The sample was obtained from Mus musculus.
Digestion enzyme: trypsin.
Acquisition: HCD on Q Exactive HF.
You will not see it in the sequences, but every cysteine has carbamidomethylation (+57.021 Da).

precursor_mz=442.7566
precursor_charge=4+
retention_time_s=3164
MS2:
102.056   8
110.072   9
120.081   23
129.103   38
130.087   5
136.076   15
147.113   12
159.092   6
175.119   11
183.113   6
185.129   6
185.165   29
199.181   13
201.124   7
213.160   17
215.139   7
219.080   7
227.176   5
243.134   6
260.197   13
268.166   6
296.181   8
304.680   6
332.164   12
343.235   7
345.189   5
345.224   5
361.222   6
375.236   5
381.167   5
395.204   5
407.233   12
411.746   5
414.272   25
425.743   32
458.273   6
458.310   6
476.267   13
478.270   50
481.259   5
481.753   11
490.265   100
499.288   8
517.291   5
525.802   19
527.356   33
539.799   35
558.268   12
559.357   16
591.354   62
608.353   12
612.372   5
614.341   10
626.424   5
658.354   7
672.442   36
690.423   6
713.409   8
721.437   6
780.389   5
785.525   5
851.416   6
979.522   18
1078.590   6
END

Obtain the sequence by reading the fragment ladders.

Neutral precursor mass: 1766.997 Da, from m/z 442.7566 at charge 4+.

Reading from the C-terminal end, the y series starts at water plus a proton (19.018):
y1 147.113: +128.095 = K
y2 260.197: +113.084 = L/I
y3 407.233: +147.036 = M(+15.99)
y4 478.270: +71.037 = A
y5 591.354: +113.084 = L/I
y6 690.423: +99.069 = V
End of the y ladder to MH+: 1077.58 = a gap that this step does not resolve

For the b series, read from the N-terminus and start from a proton (1.007):
b? 414.272: +413.265 = a gap that this step does not resolve
b? 608.353: +194.081 = tentatively G + H, order unknown
b? 721.437: +113.084 = L/I
b? 979.522: +258.085 = possibly E + E
b? 1078.590: +99.068 = V

Combined: <413.265><194.081>L<258.085>VVLAM(+15.99)LK. These steps give only the mass of each gap. I and L are not distinguished.

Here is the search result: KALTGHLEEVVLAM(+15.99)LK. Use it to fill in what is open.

413.265: KALT, 413.264 by calculation
194.081: GH, 194.080 by calculation
258.085: EE, 258.085 by calculation
Total: 1766.996 Da calculated, 1766.997 Da from the precursor.

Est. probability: 99%
Fragment matches: {"102.056": "E immonium", "110.072": "H immonium", "129.103": "y1-18", "130.087": "y1-17", "147.113": "y1", "183.113": "b2-17", "185.129": "internal AL", "185.165": "internal VL-28", "213.160": "internal VL", "215.139": "internal LT", "219.080": "internal AM(+15.99)", "243.134": "internal LE", "260.197": "y2", "296.181": "y5(2+)", "304.680": "b6(2+)", "332.164": "internal LAM(+15.99)", "343.235": "y3-64", "361.222": "b7(2+)", "407.233": "y3", "414.272": "b4", "425.743": "b8(2+)", "478.270": "y4", "481.259": "b9-18(2+)", "481.753": "b9-17(2+)", "490.265": "b9(2+)", "527.356": "y5-64", "539.799": "b10(2+)", "591.354": "y5", "608.353": "b6", "626.424": "y6-64", "690.423": "y6", "721.437": "b7", "979.522": "b9", "1078.590": "b10"}